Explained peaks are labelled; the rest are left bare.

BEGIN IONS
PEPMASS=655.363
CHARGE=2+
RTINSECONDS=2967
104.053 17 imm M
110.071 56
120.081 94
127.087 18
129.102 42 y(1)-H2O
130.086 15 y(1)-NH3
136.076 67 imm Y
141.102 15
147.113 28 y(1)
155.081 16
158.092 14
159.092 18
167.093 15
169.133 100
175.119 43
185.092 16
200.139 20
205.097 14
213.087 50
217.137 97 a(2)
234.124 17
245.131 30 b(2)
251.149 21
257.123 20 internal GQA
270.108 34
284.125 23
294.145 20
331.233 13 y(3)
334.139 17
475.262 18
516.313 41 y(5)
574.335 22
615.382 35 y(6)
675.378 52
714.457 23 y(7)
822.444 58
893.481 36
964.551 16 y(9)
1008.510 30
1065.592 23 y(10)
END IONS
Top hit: IMTSYVVGQALK [secure, 99%]
Modifications: none
Chemical formula: C59H100N14O17S
Monoisotopic mass: 1308.7112 Da
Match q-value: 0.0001
Protein match: D-alanyl-D-alanine carboxypeptidase DacC (dacC, P08506)
Location: 70-81
Species: Escherichia coli
Observed mass: 1308.711 Da
Stretches of unproven order: I1-M2, S4-Y5, G8-Q9, A10-L11
Apparently also in the isolation window: FGPDAFTVQATR, 2+, precursor 655.33. Ions: 175.119 y(1), 205.097 b(2), 475.262 y(4), 675.378 y(6), 822.444 y(7), 893.481 y(8), 1008.510 y(9)

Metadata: The biological source of the sample is Escherichia coli. Protein cleavage by trypsin. MS instrument: Q Exactive | fragmentation: HCD.